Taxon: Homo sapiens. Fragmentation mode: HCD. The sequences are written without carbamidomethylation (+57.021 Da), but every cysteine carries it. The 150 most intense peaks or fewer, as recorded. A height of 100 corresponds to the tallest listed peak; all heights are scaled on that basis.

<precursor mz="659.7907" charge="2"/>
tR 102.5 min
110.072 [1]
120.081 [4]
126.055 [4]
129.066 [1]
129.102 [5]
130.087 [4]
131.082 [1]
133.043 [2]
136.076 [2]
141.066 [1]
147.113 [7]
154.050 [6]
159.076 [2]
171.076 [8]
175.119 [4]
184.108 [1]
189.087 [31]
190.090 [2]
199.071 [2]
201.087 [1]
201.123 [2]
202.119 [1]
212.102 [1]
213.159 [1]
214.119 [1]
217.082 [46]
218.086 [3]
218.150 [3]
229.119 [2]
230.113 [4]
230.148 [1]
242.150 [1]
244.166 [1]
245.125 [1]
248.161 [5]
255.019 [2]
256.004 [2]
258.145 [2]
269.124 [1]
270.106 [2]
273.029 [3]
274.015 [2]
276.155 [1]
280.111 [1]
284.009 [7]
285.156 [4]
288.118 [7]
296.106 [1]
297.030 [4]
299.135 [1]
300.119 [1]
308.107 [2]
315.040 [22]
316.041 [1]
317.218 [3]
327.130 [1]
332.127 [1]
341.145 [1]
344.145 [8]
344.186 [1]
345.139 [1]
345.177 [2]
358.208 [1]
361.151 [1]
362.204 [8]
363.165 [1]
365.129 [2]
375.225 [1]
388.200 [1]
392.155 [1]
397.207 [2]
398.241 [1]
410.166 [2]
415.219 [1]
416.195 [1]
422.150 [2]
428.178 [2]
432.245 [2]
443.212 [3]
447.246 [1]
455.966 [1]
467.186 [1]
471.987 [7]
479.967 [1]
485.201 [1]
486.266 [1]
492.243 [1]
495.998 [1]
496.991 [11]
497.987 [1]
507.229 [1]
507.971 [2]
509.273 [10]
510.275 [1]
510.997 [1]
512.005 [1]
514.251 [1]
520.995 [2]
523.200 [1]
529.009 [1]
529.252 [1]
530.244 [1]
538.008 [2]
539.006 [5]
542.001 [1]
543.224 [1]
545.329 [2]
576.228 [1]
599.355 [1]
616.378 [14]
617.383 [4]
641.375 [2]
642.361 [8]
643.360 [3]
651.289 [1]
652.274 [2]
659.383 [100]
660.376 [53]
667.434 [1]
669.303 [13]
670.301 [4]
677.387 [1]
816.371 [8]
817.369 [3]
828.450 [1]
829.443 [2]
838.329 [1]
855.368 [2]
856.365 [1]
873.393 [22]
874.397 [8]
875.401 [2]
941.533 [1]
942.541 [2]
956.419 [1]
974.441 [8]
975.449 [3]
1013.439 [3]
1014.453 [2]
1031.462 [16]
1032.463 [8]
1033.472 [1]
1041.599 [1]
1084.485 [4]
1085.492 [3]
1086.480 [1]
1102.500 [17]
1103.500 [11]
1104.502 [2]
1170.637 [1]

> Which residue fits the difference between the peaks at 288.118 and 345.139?
Delta = 57.021; match: glycine (G) (residue mass 57.021).

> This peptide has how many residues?
12 residues.

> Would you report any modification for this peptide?
None.

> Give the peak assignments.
{"147.11": "y1 +K", "248.16": "y2 +T", "362.20": "y3 +N", "509.27": "y4 +F", "669.30": "y5 +C", "816.37": "y6 +F", "873.39": "y7 +G", "974.44": "y8 +T", "1031.46": "y9 +G", "1102.50": "y10 +A", "217.08": "b2 +SE", "288.12": "b3 +A", "345.14": "b4 +G", "129.10": "y1-H2O", "130.09": "y1-NH3", "230.15": "y2-H2O", "345.18": "y3-NH3", "492.24": "y4-NH3", "652.27": "y5-NH3", "507.23": "y9-H2O²⁺", "1084.49": "y10-H2O", "199.07": "b2-H2O", "270.11": "b3-H2O", "327.13": "b4-H2O", "428.18": "b5-H2O", "485.20": "b6-H2O", "189.09": "a2", "129.07": "AG internal", "131.08": "GT-CO internal", "141.07": "GT-H2O internal", "159.08": "GT internal", "201.09": "EA internal", "212.10": "AGT-H2O internal", "230.11": "AGT internal", "280.11": "FC-CO internal", "308.11": "FC internal", "363.17": "FNT internal", "365.13": "GFC internal", "422.15": "CFN internal", "523.20": "CFNT internal", "120.08": "immonium F", "133.04": "immonium C(cam)", "190.09": "a2+i", "218.09": "b2+i", "510.28": "y4+i", "670.30": "y5+i", "817.37": "y6+i", "874.40": "y7+i", "875.40": "y7+2i", "975.45": "y8+i", "1032.46": "y9+i", "1033.47": "y9+2i", "1085.49": "y10-H2O+i", "1103.50": "y10+i", "1104.50": "y10+2i"}

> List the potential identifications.
SEAGTGFCFNTK, high, 99%